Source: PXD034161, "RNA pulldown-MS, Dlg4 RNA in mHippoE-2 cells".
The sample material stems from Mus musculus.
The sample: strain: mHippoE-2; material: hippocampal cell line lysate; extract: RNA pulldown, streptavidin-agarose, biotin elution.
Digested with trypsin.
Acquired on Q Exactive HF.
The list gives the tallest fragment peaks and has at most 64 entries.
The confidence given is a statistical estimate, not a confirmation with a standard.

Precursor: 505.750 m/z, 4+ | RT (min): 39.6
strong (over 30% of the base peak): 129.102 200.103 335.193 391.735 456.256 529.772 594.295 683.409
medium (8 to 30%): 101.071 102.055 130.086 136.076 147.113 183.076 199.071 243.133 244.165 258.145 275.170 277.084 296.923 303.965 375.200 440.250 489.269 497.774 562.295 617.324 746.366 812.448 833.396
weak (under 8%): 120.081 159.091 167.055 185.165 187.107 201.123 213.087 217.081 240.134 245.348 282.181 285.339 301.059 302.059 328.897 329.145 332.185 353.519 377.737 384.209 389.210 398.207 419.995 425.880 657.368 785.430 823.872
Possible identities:
* RRGDALIEM[Oxidation]ESEQDVQK (confidence 99%)
Mods: oxidation on M9
Formula: C81H138N26O32S
Bonds covered: 12 of 16
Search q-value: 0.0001
Neutral mass: 2018.971 Da
Explained peaks:
  147.113 y1
  275.170 y2
  489.269 y4
  617.324 y5
  746.366 y6
  833.396 y7
  243.133 b4 2+
  335.193 b6 2+
  391.735 b7 2+
  456.256 b8 2+
  529.772 b9 2+
  353.519 b9 3+
  594.295 b10 2+
  823.872 b14 2+
  129.102 y1-H2O
  130.086 y1-NH3
  258.145 y2-NH3
  199.071 internal-ES-H2O
  217.081 internal-ES
  277.084 internal-EM[Oxidation]
  101.071 imm(Q)
  102.055 imm(E)